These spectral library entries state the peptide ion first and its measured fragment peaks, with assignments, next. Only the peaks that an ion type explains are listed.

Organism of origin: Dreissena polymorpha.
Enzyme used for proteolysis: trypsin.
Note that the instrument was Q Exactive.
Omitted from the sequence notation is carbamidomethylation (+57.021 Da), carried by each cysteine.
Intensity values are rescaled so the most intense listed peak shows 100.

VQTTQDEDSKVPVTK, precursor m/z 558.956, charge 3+
m/z: 129.102; Int: 100 [y1-H2O]
m/z: 444.282; Int: 69 [y4]
m/z: 248.161; Int: 43 [y2]
m/z: 130.086; Int: 30 [y1-NH3]
m/z: 147.113; Int: 27 [y1]
m/z: 228.134; Int: 27 [b2]
m/z: 211.108; Int: 18 [b2-NH3]
m/z: 1117.566; Int: 16 [y10]
m/z: 543.349; Int: 15 [y5]
m/z: 614.807; Int: 13 [y11-NH3++]
m/z: 298.175; Int: 12 [int PVT]
m/z: 230.151; Int: 11 [y2-H2O]
m/z: 785.333; Int: 7 [b7-NH3]
m/z: 1002.540; Int: 7 [y9]
m/z: 673.842; Int: 6 [y12++]
m/z: 200.140; Int: 6 [a2]
m/z: 379.742; Int: 6 [y7++]
m/z: 614.310; Int: 5 [y11-H2O++]
m/z: 873.500; Int: 5 [y8]
Certainty: 0.99

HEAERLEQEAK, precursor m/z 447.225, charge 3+
m/z: 110.072; Int: 100 [imm H]
m/z: 129.102; Int: 61 [y1-H2O]
m/z: 130.086; Int: 43 [y1-NH3]
m/z: 147.113; Int: 30 [y1]
m/z: 218.150; Int: 28 [y2]
m/z: 497.240; Int: 28 [b8++]
m/z: 267.108; Int: 24 [b2]
m/z: 561.762; Int: 23 [b9++]
m/z: 102.055; Int: 17 [imm E]
m/z: 239.114; Int: 15 [a2]
m/z: 433.211; Int: 11 [b7++]
m/z: 249.098; Int: 10 [b2-H2O]
m/z: 537.284; Int: 10 [y9++]
m/z: 601.802; Int: 8 [y10++]
m/z: 200.139; Int: 8 [y2-H2O]
m/z: 865.418; Int: 6 [b7]
m/z: 597.276; Int: 3 [b10++]
m/z: 312.148; Int: 3 [b5++]
m/z: 101.071; Int: 2 [imm Q]
m/z: 993.469; Int: 2 [b8]
m/z: 467.185; Int: 2 [b4]
Certainty: 0.99